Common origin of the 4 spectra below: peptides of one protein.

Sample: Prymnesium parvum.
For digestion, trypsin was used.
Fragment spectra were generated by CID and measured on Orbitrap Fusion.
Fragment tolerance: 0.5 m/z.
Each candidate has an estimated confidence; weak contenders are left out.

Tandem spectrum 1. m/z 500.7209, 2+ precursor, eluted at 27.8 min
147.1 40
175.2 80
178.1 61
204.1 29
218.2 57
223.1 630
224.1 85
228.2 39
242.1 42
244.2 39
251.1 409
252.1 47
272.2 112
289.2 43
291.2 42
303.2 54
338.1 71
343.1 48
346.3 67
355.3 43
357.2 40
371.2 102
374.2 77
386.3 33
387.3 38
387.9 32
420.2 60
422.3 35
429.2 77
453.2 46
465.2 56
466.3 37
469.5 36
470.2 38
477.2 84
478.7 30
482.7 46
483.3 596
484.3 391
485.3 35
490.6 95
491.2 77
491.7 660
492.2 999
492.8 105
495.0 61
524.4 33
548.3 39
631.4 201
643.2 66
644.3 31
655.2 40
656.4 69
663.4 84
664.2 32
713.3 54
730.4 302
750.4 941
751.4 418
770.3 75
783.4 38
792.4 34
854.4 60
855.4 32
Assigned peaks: 750.4 is y7 | 491.7 is parent-H2O++ | 223.1 is a2 | 751.4 is y7 isotope | 251.1 is b2 | 663.4 is y6 | 477.2 is y4 | 338.1 is b3 | 346.3 is y3 | 854.4 is b8 | 218.2 is y2 | 453.2 is b4 | 655.2 is b6 | 147.1 is y1 | 548.3 is y5 | 783.4 is b7 | 524.4 is b5 | 855.4 is b8 isotope
Peptide call: SYSDAMQAK
P(correct): 0.99

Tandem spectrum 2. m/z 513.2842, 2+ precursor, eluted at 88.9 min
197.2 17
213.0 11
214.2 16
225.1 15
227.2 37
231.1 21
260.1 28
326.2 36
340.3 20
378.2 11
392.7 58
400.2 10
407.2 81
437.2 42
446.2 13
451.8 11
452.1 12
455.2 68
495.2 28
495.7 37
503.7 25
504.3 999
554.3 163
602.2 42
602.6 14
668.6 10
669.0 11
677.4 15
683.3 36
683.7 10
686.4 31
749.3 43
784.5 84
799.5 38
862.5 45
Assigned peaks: 504.3 is parent-H2O++ | 554.3 is y4 | 784.5 is y6 | 407.2 is y3 | 455.2 is b4-NH3 | 392.7 is y6++ | 862.5 is b7-NH3 | 749.3 is b6-NH3 | 602.2 is b5-NH3 | 326.2 is b3-NH3 | 683.3 is y5 | 260.1 is y2
Peptide call: QITEFFLK
P(correct): 0.99

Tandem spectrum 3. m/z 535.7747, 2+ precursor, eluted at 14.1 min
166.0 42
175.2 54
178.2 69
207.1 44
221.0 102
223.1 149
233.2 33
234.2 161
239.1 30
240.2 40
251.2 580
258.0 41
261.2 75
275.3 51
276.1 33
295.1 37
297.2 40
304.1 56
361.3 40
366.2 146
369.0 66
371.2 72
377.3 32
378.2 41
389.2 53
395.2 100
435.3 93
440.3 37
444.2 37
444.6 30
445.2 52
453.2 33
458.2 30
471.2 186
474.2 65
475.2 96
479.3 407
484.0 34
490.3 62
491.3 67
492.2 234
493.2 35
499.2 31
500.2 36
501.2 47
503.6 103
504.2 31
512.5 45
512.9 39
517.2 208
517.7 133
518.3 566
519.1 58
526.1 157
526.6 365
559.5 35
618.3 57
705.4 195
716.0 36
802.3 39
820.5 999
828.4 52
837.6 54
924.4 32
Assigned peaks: 820.5 is y8 | 251.2 is b2 | 479.3 is y9++ | 526.6 is parent-H2O++ | 705.4 is y7 | 234.2 is y2 | 223.1 is a2 | 366.2 is b3 | 435.3 is b4-H2O | 618.3 is y6 | 837.6 is b8 | 802.3 is y8-H2O | 453.2 is b4 | 233.2 is b2-H2O | 924.4 is b9
Peptide call: LHDSSSPISK
P(correct): 0.99

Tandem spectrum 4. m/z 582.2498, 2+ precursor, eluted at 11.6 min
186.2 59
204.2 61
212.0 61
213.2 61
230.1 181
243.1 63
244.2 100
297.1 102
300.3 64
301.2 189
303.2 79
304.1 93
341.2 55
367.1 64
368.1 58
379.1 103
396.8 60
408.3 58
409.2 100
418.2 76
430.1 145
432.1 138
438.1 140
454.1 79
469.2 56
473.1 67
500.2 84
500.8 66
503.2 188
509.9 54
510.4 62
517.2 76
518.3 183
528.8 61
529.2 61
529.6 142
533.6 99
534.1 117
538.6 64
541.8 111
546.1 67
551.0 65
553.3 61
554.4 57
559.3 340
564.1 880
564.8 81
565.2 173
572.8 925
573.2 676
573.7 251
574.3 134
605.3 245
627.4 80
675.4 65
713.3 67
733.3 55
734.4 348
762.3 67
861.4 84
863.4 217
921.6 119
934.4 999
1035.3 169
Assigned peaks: 934.4 is y8 | 572.8 is parent-H2O++ | 734.4 is y6 | 559.3 is b5 | 605.3 is y5 | 863.4 is y7 | 301.2 is b3 | 230.1 is b2 | 430.1 is b4 | 432.1 is y7++ | 379.1 is y3 | 304.1 is y2-H2O | 303.2 is y5++
Peptide call: TQAEEPEGM[+15.9949]R
P(correct): 0.99

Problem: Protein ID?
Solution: MIR domain-containing protein (AB1Y20_000761, A0AB34K5R9).